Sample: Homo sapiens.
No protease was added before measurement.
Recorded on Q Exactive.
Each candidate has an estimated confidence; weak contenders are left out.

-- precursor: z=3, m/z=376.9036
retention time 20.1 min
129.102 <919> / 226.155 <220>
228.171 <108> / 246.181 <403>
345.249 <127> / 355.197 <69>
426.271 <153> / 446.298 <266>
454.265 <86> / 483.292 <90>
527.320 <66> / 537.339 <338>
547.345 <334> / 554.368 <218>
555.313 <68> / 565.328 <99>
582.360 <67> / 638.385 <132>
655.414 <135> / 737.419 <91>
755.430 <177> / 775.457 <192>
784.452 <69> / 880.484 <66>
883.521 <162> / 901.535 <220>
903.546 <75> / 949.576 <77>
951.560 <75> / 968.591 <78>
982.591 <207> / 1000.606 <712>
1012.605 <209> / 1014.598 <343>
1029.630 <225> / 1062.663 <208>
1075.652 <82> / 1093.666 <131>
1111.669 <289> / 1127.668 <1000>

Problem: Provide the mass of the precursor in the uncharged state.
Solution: Take the m/z, subtract 1.00728, multiply what remains by 3, and you get 1127.689 Da.

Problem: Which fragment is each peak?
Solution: y9 at 1000.606, y2 at 246.181, y5 at 547.345, y4 at 446.298, b2 at 226.155, a5 at 554.368, y9-H2O at 982.591, y7 at 775.457, b8 at 883.521, y3 at 345.249, y2-H2O at 228.171, b5-NH3 at 565.328, b4 at 483.292, internal PKEV at 454.265, y8 at 903.546, internal PKE at 355.197, b7 at 784.452, internal PKEVT at 555.313, b5 at 582.360

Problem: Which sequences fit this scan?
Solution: KPKEVTTVKV (confidence 99%)

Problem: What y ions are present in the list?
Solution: y2, y3, y4, y5, y7, y8 and y9.

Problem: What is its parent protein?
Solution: RecQ-mediated genome instability protein 1 (RMI1, Q9H9A7), residues 501 to 510.

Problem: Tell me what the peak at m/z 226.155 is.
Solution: Identity of m/z 226.155: b2 - the first 2 residues (KP), charge 1+.